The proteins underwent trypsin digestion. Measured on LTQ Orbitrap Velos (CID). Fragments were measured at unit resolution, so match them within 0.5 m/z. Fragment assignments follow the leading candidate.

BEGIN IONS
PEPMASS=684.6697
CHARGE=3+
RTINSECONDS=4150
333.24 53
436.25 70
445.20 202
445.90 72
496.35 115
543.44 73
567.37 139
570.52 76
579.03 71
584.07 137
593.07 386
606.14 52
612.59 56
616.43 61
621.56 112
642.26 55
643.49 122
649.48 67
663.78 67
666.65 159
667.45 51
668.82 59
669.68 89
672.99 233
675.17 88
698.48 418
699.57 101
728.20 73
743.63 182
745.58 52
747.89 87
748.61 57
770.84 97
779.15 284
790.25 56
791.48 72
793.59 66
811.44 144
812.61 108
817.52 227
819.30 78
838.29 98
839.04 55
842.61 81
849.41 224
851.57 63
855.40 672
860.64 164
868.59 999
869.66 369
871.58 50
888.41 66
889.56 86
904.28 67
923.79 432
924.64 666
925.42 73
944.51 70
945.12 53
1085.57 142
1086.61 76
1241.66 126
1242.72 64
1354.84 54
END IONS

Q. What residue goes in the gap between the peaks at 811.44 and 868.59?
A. The gap amounts to 57.15; the matching residue is glycine (G) at residue mass 57.02.

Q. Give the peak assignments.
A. [(333.24, "y3"), (496.35, "y4"), (543.44, "b10^2"), (567.37, "y5"), (584.07, "b11-H2O^2"), (593.07, "b11^2"), (606.14, "y11^2"), (621.56, "b12^2"), (698.48, "y6"), (699.57, "y6 13C"), (743.63, "b14^2"), (747.89, "y14^2"), (779.15, "b15^2"), (793.59, "y7-H2O"), (811.44, "y7"), (842.61, "b8"), (860.64, "b16^2"), (868.59, "y8"), (869.66, "y8 13C"), (944.51, "b18-H2O^2"), (1085.57, "b10"), (1086.61, "b10 13C"), (1241.66, "b12"), (1242.72, "b12 13C"), (1354.84, "b13")]

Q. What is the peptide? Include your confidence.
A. EALDENGLENVGIMAYSVK, secure, 99%

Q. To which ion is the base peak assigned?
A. The ion y8 accounts for m/z 868.59: the last 8 residues (GIMAYSVK), charge 1+.

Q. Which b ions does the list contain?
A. b8, b10, b11, b12, b13, b14, b15 and b16.

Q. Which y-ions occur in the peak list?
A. y3, y4, y5, y6, y7, y8, y11 and y14.

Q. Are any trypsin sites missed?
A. Missed cleavages: none.